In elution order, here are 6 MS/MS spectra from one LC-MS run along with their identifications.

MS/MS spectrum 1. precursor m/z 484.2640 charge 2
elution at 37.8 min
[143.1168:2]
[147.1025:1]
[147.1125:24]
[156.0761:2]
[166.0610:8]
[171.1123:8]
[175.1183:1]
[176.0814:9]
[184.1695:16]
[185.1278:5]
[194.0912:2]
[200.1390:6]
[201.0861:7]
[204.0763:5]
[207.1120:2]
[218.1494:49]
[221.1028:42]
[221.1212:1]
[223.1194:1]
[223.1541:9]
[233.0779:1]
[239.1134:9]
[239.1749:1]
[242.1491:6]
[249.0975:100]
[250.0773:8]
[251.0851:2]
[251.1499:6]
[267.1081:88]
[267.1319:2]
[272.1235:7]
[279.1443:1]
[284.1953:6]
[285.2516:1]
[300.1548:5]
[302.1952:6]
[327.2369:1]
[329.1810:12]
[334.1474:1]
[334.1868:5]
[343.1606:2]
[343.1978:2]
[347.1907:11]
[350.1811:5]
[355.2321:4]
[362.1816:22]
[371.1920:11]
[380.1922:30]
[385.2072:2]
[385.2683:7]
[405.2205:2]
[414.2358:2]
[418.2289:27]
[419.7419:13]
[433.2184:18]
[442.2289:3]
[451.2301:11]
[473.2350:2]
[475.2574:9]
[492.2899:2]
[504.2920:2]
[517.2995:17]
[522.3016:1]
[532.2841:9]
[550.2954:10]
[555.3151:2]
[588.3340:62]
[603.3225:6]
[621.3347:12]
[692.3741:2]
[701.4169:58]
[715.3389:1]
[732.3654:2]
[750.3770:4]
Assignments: 147.1125 -> y1 +K | 218.1494 -> y2 +A | 347.1907 -> y3 +E | 418.2289 -> y4 +A | 517.2995 -> y5 +V | 588.3340 -> y6 +A | 701.4169 -> y7 +I | 419.7419 -> y8++ +H | 267.1081 -> b2 +EH | 380.1922 -> b3 +I | 451.2301 -> b4 +A | 550.2954 -> b5 +V | 621.3347 -> b6 +A | 750.3770 -> b7 +E | 200.1390 -> y2-H2O | 329.1810 -> y3-H2O | 249.0975 -> b2-H2O | 362.1816 -> b3-H2O | 433.2184 -> b4-H2O | 532.2841 -> b5-H2O | 603.3225 -> b6-H2O | 732.3654 -> b7-H2O | 239.1134 -> a2 | 522.3016 -> a5 | 475.2574 -> parent-H2O++ | 143.1168 -> internal AV-CO | 171.1123 -> internal AV | 185.1278 -> internal IA | 201.0861 -> internal AE | 223.1541 -> internal HI-CO | 242.1491 -> internal AVA | 251.1499 -> internal HI | 272.1235 -> internal AEA | 284.1953 -> internal IAV | 300.1548 -> internal VAE | 355.2321 -> internal IAVA | 371.1920 -> internal AVAE
What it could be:
1. EHIAVAEAK - confident

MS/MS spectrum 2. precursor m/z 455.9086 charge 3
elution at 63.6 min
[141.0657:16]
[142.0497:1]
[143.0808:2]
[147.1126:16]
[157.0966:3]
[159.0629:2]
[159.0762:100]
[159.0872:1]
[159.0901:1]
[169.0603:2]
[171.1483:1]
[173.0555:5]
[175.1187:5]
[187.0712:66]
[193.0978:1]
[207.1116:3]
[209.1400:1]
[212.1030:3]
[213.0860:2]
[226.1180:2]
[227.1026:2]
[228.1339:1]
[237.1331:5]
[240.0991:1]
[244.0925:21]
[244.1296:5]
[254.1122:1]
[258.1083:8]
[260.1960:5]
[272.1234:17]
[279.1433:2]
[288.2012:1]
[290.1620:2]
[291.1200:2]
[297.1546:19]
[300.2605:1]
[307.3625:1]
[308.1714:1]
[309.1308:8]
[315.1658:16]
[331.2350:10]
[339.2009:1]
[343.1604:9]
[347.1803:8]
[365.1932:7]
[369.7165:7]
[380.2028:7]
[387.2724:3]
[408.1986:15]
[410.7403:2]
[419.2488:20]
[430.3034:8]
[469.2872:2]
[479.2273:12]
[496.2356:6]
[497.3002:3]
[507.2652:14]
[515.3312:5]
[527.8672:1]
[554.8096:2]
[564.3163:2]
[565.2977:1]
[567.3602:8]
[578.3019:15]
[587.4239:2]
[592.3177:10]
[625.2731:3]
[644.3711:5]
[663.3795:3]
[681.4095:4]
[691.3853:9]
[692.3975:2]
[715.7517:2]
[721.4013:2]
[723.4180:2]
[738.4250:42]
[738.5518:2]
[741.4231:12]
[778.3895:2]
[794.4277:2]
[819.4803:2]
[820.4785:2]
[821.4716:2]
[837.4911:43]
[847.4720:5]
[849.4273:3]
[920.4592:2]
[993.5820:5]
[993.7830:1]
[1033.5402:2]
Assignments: 147.1126 -> y1 +K | 260.1960 -> y2 +I | 331.2350 -> y3 +A | 430.3034 -> y4 +V | 567.3602 -> y5 +H | 681.4095 -> y6 +N | 738.4250 -> y7 +G | 369.7165 -> y7++ | 837.4911 -> y8 +V | 419.2488 -> y8++ | 993.5820 -> y10 +GV | 497.3002 -> y10++ | 554.8096 -> y11++ +D | 187.0712 -> b2 +DA | 258.1083 -> b3 +A | 721.4013 -> y7-NH3 | 410.7403 -> y8-NH3++ | 169.0603 -> b2-H2O | 240.0991 -> b3-H2O | 159.0762 -> a2 | 143.0808 -> internal AA | 157.0966 -> internal GV | 173.0555 -> internal DG | 209.1400 -> internal HV-CO | 237.1331 -> internal HV | 244.0925 -> internal ADG | 272.1234 -> internal DGV | 308.1714 -> internal HVA | 309.1308 -> internal GNH | 343.1604 -> internal ADGV | 408.1986 -> internal VGNH
What it could be:
1. DAADGVVGNHVAIK - confident

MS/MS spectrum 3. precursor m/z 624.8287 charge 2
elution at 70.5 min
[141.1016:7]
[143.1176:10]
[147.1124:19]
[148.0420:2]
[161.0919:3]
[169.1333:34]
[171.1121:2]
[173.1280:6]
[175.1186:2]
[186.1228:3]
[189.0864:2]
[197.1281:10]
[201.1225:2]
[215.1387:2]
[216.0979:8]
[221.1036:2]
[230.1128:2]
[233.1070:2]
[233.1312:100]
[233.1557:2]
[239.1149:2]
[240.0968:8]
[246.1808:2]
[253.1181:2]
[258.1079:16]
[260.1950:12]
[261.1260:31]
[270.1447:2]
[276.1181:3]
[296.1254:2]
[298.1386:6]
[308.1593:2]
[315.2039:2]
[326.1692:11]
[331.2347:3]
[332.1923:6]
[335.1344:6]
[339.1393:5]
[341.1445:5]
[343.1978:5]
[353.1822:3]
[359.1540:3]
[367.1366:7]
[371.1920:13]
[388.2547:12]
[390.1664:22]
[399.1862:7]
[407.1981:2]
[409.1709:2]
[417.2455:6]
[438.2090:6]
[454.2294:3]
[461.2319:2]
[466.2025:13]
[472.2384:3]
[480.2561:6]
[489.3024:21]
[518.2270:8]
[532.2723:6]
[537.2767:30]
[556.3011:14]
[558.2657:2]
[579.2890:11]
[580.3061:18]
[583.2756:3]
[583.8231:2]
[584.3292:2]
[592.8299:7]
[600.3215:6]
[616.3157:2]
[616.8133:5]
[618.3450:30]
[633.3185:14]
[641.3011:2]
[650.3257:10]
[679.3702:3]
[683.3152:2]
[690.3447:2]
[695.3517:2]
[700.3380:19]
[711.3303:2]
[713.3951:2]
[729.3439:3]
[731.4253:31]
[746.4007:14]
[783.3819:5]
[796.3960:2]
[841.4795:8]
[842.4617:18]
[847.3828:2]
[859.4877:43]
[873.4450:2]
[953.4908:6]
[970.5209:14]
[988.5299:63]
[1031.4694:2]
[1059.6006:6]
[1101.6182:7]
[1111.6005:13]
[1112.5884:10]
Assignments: 147.1124 -> y1 +K | 260.1950 -> y2 +I | 331.2347 -> y3 +A | 388.2547 -> y4 +G | 489.3024 -> y5 +T | 618.3450 -> y6 +E | 731.4253 -> y7 +I | 859.4877 -> y8 +Q | 988.5299 -> y9 +E | 1101.6182 -> y10 +I | 261.1260 -> b2 +M[Oxidation]I | 390.1664 -> b3 +E | 518.2270 -> b4 +Q | 841.4795 -> y8-H2O | 842.4617 -> y8-NH3 | 970.5209 -> y9-H2O | 197.1281 -> b2-CH4SO | 326.1692 -> b3-CH4SO | 454.2294 -> b4-CH4SO | 233.1312 -> a2 | 592.8299 -> parent-CH4SO++ | 616.3157 -> parent-NH3++ | 230.1128 -> internal TGA | 240.0968 -> internal EQ-H2O | 258.1079 -> internal EQ | 343.1978 -> internal TGAI | 353.1822 -> internal IEQ-H2O | 359.1540 -> internal ETGA | 371.1920 -> internal IEQ | 472.2384 -> internal QIET
What it could be:
1. M[Oxidation]IEQIETGAIK - confident

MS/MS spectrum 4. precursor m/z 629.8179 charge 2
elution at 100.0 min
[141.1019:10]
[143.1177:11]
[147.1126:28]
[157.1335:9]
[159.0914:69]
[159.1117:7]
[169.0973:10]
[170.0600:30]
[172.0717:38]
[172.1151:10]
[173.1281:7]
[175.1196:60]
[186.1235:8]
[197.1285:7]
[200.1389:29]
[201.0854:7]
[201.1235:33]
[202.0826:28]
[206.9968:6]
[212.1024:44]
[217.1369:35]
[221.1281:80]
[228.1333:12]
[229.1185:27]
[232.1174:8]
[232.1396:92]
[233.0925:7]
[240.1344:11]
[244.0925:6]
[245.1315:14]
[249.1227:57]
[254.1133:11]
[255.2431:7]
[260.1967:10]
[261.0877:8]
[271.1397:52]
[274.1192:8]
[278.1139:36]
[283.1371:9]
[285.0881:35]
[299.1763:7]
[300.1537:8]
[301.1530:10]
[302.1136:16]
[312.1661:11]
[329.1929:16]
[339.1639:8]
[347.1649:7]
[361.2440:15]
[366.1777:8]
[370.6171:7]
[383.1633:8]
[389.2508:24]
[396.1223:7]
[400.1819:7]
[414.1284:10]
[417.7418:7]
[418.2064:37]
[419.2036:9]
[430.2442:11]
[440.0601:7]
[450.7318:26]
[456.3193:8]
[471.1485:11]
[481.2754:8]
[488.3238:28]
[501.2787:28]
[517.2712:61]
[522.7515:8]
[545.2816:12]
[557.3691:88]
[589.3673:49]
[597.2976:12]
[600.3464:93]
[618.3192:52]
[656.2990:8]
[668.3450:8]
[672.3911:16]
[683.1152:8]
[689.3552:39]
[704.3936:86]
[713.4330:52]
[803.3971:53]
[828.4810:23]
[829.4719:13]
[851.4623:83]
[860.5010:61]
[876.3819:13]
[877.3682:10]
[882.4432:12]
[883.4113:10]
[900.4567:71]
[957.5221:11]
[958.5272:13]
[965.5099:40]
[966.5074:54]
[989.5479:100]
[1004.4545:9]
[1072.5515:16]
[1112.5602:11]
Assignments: 147.1126 -> y1 +K | 260.1967 -> y2 +L | 361.2440 -> y3 +T | 557.3691 -> y5 +PV | 672.3911 -> y6 +D | 828.4810 -> y8 +GV | 957.5221 -> y9 +E | 1072.5515 -> y10 +D | 302.1136 -> b2 +WD | 274.1192 -> a2 | 159.0914 -> Imm-W | 958.5272 -> y9 isotope
What it could be:
1. WDEGVDPVTLK - probable
Further peaks fit a co-eluting peptide: MLSNVESDLPNATVADGR [z=3] - 175.1196 -> y1 | 232.1396 -> y2 | 245.1315 -> b2 | 347.1649 -> y3 | 418.2064 -> y4 | 517.2712 -> y5 | 618.3192 -> y6 | 689.3552 -> y7 | 803.3971 -> y8 | 876.3819 -> b8 | 900.4567 -> y9

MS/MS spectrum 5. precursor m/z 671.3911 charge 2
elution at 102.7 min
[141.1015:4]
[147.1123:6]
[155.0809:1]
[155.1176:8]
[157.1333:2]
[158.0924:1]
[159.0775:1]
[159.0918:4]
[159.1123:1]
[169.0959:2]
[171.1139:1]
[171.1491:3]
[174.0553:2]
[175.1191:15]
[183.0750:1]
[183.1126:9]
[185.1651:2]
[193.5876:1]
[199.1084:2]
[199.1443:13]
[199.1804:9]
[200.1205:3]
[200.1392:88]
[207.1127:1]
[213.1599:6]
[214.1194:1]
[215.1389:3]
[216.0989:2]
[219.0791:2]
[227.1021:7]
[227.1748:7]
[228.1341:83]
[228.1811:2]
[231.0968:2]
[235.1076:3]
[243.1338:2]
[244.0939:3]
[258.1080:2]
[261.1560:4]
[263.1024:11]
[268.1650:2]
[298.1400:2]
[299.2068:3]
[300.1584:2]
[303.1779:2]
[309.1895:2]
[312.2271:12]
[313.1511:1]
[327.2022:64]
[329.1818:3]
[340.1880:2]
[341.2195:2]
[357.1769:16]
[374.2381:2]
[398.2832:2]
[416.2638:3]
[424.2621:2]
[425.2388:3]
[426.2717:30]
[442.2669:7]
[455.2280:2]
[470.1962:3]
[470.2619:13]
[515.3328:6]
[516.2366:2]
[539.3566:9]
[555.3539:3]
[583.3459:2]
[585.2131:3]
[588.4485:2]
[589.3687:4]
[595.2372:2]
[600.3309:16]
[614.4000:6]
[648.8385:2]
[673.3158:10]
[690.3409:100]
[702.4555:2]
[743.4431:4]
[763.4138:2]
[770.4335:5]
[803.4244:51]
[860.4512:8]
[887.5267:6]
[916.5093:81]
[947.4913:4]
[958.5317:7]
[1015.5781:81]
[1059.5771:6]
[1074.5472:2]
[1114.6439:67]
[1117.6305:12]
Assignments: 175.1191 -> y1 +R | 690.3409 -> y6 | 803.4244 -> y7 +I | 916.5093 -> y8 +I | 1015.5781 -> y9 +V | 1114.6439 -> y10 +V | 228.1341 -> b2 +NI | 327.2022 -> b3 +V | 426.2717 -> b4 +V | 539.3566 -> b5 +I | 158.0924 -> y1-NH3 | 673.3158 -> y6-NH3 | 309.1895 -> b3-H2O | 200.1392 -> a2 | 299.2068 -> a3 | 171.1491 -> internal VV-CO | 185.1651 -> internal IV-CO | 199.1443 -> internal VV | 199.1804 -> internal II-CO | 213.1599 -> internal IV | 227.1748 -> internal II | 231.0968 -> internal TE | 312.2271 -> internal IVV
What it could be:
1. NIVVIIPSTTER - confident

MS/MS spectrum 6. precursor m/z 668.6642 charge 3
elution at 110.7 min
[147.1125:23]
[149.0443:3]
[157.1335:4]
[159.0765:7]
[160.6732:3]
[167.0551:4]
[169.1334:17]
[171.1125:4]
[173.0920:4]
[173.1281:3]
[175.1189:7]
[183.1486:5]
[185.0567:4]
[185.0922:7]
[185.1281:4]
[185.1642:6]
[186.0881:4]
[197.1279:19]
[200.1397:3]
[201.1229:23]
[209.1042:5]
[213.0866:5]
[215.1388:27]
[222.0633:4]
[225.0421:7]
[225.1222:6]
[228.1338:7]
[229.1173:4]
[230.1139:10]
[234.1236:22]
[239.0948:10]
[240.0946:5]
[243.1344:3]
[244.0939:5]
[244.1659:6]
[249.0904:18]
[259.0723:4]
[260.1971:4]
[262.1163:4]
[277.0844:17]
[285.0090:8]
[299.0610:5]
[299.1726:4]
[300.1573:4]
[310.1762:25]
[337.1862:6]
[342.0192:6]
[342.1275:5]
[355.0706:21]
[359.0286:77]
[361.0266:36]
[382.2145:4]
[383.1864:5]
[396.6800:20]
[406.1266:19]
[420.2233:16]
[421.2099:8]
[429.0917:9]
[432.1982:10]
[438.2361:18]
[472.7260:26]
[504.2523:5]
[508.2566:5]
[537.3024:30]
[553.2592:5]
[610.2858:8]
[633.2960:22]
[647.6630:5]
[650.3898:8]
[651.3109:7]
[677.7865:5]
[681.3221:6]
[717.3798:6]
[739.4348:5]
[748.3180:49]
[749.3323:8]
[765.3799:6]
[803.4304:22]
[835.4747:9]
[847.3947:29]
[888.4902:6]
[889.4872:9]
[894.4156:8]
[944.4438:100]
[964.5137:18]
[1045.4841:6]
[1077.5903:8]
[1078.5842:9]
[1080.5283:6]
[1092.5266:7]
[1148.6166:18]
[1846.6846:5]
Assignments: 147.1125 -> y1 +K | 310.1762 -> y2 +Y | 438.2361 -> y3 +Q | 537.3024 -> y4 +V | 650.3898 -> y5 +I | 835.4747 -> y7 +NA | 964.5137 -> y8 +E | 1077.5903 -> y9 +I | 1148.6166 -> y10 +A | 277.0844 -> b2 +M[Oxidation]E | 406.1266 -> b3 +E | 420.2233 -> y3-H2O | 421.2099 -> y3-NH3 | 213.0866 -> b2-CH4SO | 259.0723 -> b2-H2O | 342.1275 -> b3-CH4SO | 249.0904 -> a2 | 299.1726 -> internal NAI | 1078.5842 -> y9 isotope
What it could be:
1. M[Oxidation]EELEAHAIENAIVQYK - confident

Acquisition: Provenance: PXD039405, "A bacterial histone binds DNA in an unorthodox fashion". Conditions of this sample: organism: Bdellovibrio bacteriovorus; material: cells; extract: whole cell extract; method: Q Exactive, HCD, 120 min gradient. Proteins were digested with trypsin. Fragmentation | HCD.